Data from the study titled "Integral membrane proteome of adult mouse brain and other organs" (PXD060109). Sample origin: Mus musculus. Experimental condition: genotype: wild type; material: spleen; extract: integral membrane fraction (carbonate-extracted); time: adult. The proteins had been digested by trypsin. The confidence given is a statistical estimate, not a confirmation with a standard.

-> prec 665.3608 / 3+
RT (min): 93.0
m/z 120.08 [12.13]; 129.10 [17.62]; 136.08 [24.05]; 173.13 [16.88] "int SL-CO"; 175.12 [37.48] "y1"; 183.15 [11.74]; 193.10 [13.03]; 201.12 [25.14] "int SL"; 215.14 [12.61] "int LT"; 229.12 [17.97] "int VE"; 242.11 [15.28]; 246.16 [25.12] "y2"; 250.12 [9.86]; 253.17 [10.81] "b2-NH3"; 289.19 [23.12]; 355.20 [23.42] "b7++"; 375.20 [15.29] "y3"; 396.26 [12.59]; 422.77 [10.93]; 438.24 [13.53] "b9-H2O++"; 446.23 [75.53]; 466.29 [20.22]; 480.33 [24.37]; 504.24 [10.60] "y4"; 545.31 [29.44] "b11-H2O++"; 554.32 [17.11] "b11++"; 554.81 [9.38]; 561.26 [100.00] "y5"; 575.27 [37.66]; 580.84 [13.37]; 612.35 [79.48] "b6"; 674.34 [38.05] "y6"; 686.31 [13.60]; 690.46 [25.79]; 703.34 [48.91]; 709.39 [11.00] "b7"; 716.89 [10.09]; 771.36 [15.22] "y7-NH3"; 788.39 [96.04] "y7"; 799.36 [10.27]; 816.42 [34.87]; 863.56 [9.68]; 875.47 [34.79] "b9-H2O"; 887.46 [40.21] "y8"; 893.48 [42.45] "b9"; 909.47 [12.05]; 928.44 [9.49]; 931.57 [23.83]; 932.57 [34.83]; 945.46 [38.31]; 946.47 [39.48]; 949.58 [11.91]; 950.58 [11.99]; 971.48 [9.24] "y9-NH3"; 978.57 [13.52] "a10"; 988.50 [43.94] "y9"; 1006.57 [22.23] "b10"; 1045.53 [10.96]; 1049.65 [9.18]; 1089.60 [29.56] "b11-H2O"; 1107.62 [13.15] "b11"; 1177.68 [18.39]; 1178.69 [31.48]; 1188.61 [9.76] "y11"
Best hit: LRVEGGPPSLTVNLGEEAR
Match probability: 99%
Also possible: none
Mods: none; Theoretical neutral mass: 1993.0593 Da; Mass error: +0.7 ppm; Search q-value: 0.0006; Taxon: Mus musculus; Residues whose order the peaks leave open: L1-G6